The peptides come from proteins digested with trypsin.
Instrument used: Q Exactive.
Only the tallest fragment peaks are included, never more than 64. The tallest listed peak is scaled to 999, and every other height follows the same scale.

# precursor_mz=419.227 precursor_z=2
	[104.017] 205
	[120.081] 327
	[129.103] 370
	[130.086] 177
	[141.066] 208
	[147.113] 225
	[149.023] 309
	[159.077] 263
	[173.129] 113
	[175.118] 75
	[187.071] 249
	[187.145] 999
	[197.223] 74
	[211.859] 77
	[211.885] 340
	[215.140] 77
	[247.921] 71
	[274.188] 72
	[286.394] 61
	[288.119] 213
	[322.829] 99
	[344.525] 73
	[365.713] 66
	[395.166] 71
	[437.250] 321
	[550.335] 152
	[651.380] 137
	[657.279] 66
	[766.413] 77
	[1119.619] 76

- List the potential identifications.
  ADTLYVR
Estimated confidence: 99%

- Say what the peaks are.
  - 175.118: y1
- 274.188: y2
- 437.250: y3
- 550.335: y4
- 651.380: y5
- 766.413: y6
- 187.071: b2
- 288.119: b3
- 159.077: a2

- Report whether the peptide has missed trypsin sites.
  No.

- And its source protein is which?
  Uncharacterized protein YabN (yabN, P37556), residues 29 to 35.